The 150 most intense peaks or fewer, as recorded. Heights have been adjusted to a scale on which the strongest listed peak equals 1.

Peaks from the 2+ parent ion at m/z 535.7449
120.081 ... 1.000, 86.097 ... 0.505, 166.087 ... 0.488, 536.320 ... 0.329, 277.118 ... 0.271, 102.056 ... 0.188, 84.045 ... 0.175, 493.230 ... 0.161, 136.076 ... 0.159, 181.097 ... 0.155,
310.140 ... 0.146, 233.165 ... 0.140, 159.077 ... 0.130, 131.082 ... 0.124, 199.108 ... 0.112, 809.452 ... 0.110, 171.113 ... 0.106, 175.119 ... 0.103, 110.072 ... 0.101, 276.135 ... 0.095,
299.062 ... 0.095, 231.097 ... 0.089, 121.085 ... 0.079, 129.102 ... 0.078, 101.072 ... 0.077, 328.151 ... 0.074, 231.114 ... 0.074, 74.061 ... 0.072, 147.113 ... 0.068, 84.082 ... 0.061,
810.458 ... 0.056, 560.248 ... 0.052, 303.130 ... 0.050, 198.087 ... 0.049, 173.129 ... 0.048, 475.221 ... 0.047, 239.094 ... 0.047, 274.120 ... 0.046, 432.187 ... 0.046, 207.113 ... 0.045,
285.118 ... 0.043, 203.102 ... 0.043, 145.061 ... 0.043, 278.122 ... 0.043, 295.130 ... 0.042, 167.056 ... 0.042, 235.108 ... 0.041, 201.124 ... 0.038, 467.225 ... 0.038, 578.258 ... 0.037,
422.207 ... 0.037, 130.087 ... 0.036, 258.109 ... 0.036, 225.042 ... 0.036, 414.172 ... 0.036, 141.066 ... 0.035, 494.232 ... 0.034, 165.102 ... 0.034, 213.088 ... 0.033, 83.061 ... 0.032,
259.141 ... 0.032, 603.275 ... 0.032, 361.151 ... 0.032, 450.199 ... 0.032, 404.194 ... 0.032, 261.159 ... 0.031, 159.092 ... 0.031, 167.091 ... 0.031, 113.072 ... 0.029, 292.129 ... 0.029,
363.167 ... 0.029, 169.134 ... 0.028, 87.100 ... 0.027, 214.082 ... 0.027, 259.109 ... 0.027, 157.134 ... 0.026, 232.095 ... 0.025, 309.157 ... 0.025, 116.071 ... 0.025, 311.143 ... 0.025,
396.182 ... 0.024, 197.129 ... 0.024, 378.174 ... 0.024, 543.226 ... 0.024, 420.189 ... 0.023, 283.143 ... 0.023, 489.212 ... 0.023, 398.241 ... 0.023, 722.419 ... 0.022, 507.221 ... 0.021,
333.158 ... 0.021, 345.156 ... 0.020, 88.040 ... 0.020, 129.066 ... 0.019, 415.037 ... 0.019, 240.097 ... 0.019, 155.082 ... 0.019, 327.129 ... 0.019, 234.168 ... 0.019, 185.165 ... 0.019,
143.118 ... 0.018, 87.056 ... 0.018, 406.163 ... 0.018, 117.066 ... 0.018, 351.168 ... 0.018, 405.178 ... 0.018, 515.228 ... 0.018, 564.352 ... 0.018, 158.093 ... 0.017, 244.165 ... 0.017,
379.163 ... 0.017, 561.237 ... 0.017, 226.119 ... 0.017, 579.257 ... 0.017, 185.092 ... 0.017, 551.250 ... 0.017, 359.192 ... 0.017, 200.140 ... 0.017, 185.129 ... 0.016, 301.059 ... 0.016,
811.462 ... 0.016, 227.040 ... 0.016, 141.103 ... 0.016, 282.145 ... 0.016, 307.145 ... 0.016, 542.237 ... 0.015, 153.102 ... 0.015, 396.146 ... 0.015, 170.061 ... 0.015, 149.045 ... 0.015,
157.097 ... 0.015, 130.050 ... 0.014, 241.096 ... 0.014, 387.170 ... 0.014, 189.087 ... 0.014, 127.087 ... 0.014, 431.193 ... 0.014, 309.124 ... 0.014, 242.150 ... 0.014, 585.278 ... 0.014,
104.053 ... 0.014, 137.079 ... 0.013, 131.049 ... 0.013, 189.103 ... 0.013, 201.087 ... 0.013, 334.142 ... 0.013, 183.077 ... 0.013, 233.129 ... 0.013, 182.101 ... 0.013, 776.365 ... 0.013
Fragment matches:
120.081: immonium F
166.087: y1
277.118: y2-H2O
102.056: immonium E
84.045: immonium E-H2O
493.230: y4
310.140: PTE-H2O internal
159.077: b2
131.082: a2
121.085: immonium F iso1
101.072: immonium Q
328.151: PTE internal
74.061: immonium T
560.248: b6-H2O
303.130: b4
198.087: b3-H2O
475.221: y4-H2O
274.120: GSF-H2O internal
432.187: b5-H2O
285.118: b4-H2O
278.122: y2-H2O iso1
295.130: y2
578.258: b6
422.207: a5
141.066: b2-H2O
494.232: y4 iso1
603.275: y5-H2O
450.199: b5
167.091: y1 iso1
292.129: GSF internal
363.167: SFQ internal
214.082: SGS-H2O internal
232.095: SGS internal
311.143: PTE-H2O internal iso1
420.189: GSFQ internal
345.156: SFQ-H2O internal
379.163: SGSF internal
579.257: b6 iso1
776.365: b8
Match: ASGSFQPTEF
Confidence: very strong
Theoretical neutral mass: 1069.4716 Da | Precursor error: +3.4 ppm | Share of listed intensity explained: 46% | Backbone bonds with an ion: 6 of 9 | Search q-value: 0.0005 | Termini: one end was not made by the enzyme | Residues the ladder does not order: A1-S2, G3-S4, P7-T8

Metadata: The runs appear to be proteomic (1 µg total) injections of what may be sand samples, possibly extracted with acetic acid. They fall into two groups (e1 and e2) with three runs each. Digestion protease: trypsin. Acquired with HCD fragmentation.